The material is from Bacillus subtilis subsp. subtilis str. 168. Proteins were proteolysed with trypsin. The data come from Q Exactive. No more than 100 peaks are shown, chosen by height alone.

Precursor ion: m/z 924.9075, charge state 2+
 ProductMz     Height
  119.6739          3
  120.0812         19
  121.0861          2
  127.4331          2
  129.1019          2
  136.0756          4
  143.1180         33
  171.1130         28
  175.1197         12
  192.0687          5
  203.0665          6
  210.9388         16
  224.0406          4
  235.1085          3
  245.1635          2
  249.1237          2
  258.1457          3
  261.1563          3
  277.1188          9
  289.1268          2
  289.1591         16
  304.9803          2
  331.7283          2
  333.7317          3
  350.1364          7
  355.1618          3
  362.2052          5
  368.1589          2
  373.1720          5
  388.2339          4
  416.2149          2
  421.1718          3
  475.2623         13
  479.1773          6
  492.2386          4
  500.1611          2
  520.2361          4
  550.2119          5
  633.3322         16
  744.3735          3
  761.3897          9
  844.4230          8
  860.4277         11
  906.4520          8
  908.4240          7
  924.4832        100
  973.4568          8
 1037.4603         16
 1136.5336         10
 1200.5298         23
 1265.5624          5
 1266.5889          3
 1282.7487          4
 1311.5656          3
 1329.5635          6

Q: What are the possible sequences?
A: AVSDFEYEM(ox)QGTSVNR
Confidence: confident

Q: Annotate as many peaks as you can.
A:
175.1197 y1
289.1591 y2
388.2339 y3
475.2623 y4
633.3322 y6
761.3897 y7
908.4240 y8
1037.4603 y9
1200.5298 y10
1329.5635 y11
171.1130 b2
258.1457 b3
373.1720 b4
520.2361 b5
744.3735 y7-NH3
844.4230 y8-CH4SO
1136.5336 y10-CH4SO
1311.5656 y11-H2O
355.1618 b4-H2O
143.1180 a2
203.0665 int. SD
249.1237 int. FE-CO
277.1188 int. FE
350.1364 int. SDF
479.1773 int. SDFE
120.0812 imm(F)
136.0756 imm(Y)
121.0861 imm(F) iso1